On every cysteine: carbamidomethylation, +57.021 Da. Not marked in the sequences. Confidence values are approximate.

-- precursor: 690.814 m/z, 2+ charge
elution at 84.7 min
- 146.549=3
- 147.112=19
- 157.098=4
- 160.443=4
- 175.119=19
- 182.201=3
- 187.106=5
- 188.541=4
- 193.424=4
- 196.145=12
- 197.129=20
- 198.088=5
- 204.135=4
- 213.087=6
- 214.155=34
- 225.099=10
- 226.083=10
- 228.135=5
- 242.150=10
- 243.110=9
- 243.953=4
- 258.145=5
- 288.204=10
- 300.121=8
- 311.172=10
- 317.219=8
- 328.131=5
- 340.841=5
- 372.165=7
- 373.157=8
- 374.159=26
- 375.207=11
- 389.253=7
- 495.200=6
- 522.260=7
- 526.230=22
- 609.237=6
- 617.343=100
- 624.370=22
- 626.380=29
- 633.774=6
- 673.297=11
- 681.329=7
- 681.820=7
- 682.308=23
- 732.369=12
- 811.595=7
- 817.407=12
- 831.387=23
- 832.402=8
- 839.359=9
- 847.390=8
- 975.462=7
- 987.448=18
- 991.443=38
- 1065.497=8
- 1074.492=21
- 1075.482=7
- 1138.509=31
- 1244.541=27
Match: QNFGSDDPMTIR, 99%
Chemical formula: C57H89N17O21S | Monoisotopic mass: 1379.6140 Da | Cleavages seen: 8 of 11 | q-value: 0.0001 | Protein match: PNPLA domain-containing protein (B9G79_00310, A0A1Z3N3R1) | Neutral mass: 1379.613 Da | Order taken from the database: Q1-N2, G4-S5, P8-M9
Explained peaks:
  175.119 y1
  288.204 y2
  389.253 y3
  617.343 y5
  732.369 y6
  847.390 y7
  991.443 y9
  1138.509 y10
  243.110 b2
  225.099 b2-18
  226.083 b2-17
  372.165 b3-18
  373.157 b3-17
  681.820 precursor-18^2+
  682.308 precursor-17^2+

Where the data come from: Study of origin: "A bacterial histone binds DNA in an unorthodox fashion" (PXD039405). Sample conditions: organism: Bdellovibrio bacteriovorus; material: cells; extract: whole cell extract; method: Q Exactive, HCD, 120 min gradient. The protease used was trypsin. Fragmented using HCD.